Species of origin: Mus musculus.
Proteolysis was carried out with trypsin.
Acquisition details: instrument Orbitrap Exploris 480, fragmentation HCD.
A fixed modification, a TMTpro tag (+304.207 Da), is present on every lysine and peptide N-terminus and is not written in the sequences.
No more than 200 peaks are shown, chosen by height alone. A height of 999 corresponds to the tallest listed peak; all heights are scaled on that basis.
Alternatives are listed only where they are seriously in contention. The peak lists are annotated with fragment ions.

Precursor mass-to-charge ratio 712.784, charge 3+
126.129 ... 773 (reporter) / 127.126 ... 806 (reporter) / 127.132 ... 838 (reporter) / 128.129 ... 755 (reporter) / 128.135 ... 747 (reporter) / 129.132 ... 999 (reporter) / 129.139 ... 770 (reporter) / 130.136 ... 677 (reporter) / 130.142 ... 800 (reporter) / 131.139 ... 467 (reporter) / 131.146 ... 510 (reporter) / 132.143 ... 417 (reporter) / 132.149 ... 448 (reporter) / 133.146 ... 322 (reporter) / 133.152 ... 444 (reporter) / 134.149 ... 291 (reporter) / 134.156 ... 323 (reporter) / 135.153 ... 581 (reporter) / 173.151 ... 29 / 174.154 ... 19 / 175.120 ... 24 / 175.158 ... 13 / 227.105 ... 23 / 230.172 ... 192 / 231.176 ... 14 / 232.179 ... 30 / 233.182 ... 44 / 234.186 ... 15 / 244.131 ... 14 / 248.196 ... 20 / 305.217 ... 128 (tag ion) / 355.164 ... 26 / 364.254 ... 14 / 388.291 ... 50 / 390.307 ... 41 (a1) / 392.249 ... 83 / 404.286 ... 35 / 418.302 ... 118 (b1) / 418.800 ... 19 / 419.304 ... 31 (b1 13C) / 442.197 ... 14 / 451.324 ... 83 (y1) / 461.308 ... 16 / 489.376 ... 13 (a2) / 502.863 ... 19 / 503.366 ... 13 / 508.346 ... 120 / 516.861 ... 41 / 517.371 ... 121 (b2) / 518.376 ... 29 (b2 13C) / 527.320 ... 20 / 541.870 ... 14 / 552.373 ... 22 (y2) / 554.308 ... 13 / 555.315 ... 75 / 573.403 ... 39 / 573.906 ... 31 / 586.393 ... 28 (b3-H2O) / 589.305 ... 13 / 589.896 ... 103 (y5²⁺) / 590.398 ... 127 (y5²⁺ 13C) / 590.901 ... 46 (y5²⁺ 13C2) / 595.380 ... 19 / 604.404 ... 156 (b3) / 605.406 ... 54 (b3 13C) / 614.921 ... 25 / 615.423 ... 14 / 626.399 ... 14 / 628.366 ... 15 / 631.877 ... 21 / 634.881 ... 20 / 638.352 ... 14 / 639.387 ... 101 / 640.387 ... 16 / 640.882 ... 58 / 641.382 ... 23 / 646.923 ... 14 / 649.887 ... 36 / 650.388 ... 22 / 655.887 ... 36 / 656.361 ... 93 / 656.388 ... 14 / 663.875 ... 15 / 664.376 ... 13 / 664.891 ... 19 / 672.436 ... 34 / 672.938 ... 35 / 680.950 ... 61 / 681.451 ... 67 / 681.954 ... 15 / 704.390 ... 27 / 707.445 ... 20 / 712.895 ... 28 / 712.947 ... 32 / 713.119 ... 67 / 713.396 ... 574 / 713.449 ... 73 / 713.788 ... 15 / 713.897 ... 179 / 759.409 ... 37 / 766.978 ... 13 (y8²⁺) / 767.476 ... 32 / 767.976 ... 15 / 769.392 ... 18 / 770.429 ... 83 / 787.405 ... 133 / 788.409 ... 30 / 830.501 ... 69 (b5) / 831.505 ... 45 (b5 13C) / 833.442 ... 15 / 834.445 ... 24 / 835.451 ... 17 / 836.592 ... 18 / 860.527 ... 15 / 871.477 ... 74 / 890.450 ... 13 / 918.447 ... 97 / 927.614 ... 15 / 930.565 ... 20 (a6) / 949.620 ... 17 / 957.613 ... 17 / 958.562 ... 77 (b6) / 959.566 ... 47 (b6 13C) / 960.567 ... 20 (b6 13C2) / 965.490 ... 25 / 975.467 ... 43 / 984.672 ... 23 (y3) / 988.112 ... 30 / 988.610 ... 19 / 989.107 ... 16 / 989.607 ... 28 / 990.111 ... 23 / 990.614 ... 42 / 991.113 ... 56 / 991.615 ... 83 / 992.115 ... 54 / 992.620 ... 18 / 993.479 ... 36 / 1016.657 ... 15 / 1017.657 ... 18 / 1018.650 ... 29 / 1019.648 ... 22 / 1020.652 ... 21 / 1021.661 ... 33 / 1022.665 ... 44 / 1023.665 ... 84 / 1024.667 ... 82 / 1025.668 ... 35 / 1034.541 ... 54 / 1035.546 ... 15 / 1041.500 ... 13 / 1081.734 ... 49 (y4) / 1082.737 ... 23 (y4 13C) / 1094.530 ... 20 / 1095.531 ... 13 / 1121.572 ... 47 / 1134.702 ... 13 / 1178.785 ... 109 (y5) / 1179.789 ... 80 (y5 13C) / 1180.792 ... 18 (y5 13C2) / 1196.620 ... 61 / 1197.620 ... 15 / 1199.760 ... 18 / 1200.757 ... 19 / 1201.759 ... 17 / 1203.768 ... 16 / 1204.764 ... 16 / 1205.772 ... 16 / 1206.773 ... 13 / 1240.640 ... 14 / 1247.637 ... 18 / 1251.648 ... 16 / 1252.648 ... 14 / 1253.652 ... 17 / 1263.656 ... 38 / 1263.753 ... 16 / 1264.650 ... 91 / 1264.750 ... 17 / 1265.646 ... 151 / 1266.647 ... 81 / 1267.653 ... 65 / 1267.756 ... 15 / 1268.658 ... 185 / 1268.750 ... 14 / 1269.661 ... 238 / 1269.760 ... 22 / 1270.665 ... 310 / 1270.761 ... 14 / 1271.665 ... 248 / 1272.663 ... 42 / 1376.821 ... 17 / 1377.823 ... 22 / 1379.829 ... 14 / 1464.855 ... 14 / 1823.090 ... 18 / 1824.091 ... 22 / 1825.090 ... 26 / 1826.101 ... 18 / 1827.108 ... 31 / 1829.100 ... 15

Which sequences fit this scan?
LVSPEQPPKTK
How sure: firm
Next best: none
Looks chimeric with: SYTMMGK (2+), giving y2 508.346, b2 555.315, y3 639.387, b3 656.361, y4 770.429, b4 787.405, y5 871.477, b5 918.447, b6 975.467, y6 1034.541